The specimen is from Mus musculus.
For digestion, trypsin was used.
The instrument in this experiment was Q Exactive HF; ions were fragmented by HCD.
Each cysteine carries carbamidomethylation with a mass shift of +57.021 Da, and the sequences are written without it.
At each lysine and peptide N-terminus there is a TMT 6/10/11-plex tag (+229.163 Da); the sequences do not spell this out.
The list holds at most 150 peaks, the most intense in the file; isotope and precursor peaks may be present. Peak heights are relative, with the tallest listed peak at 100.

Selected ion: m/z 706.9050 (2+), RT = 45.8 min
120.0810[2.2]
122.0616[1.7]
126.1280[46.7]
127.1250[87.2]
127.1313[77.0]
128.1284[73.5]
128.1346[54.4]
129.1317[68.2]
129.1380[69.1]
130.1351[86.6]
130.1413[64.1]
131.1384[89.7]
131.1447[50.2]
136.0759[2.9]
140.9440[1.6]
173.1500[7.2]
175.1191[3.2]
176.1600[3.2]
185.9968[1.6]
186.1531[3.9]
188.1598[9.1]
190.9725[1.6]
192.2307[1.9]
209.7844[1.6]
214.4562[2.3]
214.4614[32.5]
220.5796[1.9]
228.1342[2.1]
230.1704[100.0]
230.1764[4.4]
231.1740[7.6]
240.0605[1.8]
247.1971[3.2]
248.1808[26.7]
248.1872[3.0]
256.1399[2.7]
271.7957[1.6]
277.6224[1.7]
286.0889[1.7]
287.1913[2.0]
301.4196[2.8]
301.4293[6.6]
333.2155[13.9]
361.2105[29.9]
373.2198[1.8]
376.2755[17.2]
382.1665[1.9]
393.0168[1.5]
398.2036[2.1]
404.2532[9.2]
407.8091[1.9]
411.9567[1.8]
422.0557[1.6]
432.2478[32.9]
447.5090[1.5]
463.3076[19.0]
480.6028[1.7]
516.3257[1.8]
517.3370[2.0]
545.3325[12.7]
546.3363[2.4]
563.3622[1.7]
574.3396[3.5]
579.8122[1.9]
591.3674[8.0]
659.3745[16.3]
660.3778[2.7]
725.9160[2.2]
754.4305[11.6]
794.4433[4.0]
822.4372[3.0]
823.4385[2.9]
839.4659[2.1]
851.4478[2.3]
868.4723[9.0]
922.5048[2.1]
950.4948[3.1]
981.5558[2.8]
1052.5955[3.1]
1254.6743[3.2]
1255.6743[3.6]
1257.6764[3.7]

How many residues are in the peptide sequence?
A total of 8 residues.

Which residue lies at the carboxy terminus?
Lysine, symbol K.

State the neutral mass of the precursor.
1411.795 Da, from (m/z − 1.00728) × 2.

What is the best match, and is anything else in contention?
MALNYQSK
Conf.: very strong

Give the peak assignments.
126.13 [tag reporter]; 127.13 [tag reporter]; 127.13 [tag reporter]; 128.13 [tag reporter]; 128.13 [tag reporter]; 129.13 [tag reporter]; 129.14 [tag reporter]; 130.14 [tag reporter]; 130.14 [tag reporter]; 131.14 [tag reporter]; 131.14 [tag reporter]; 136.08 [immonium Y]; 228.13 [LN internal]; 230.17 [cleaved tag]; 231.17 [cleaved tag isotope]; 333.22 [a1]; 361.21 [b1]; 376.28 [y1]; 404.25 [a2]; 432.25 [b2]; 463.31 [y2]; 517.34 [a3]; 545.33 [b3]; 546.34 [b3 isotope]; 574.34 [y3-NH3]; 591.37 [y3]; 659.37 [b4]; 660.38 [b4 isotope]; 754.43 [y4]; 794.44 [a5]; 822.44 [b5]; 823.44 [b5 isotope]; 851.45 [y5-NH3]; 868.47 [y5]; 922.50 [a6]; 950.49 [b6]; 981.56 [y6]; 1052.60 [y7]